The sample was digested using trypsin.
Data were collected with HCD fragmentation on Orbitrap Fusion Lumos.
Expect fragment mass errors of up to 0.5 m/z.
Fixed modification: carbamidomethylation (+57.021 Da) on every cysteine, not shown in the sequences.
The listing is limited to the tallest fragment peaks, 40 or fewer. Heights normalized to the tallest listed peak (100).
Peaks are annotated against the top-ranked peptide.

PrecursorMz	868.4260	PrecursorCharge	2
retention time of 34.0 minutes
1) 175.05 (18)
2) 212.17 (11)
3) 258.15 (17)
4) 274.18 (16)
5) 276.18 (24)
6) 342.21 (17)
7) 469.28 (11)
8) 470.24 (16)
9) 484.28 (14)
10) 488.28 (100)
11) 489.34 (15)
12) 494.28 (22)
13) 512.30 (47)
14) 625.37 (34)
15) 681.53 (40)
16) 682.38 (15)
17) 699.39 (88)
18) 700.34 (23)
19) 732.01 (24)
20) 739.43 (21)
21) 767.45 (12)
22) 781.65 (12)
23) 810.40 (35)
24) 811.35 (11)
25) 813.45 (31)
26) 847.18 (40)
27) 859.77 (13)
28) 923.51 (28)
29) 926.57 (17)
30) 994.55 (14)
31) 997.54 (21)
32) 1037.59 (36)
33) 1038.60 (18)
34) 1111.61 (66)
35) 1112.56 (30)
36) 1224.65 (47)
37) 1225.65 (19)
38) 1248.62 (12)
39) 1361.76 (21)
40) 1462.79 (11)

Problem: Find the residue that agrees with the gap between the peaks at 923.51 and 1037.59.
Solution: The interval measures 114.08 and matches asparagine (N), residue mass 114.04.

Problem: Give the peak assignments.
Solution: {"y_2 +EK": 276.18, "y_4 +PD": 488.28, "y_6 +PN": 699.39, "y_7 +N": 813.45, "y_8 +L": 926.57, "y_9 +A": 997.54, "y_10 +N": 1111.61, "y_11 +I": 1224.65, "y_12 +H": 1361.76, "y_12++": 681.53, "y_13 +T": 1462.79, "y_13++": 732.01, "y_14++ +V": 781.65, "b_1 +[Carbamyl]-M": 175.05, "b_2 +V": 274.18, "b_4 +TH": 512.30, "b_5 +I": 625.37, "b_6 +N": 739.43, "b_7 +A": 810.40, "b_8 +L": 923.51, "b_9 +N": 1037.59, "b_11 +PN": 1248.62, "y_2-H2O": 258.15, "y_4-H2O": 470.24, "b_4-H2O": 494.28, "a_4": 484.28, "prec-H2O++": 859.77, "y_4 13C": 489.34, "y_6 13C": 700.34, "b_7 13C": 811.35, "b_9 13C": 1038.60, "y_10 13C": 1112.56, "y_11 13C": 1225.65}

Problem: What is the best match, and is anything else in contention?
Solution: [Carbamyl]-MVTHINALNPNPDEK
Posterior probability: 0.90

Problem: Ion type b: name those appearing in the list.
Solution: b1, b2, b4, b5, b6, b7, b8, b9 and b11.

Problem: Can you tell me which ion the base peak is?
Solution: m/z 488.28 = y_4; the last 4 residues (PDEK), charge 1+.

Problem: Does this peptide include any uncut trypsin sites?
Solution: It has none.

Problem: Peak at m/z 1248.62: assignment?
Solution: At m/z 1248.62: b_11, corresponding to the first 11 residues (MVTHINALNPN), charge 1+.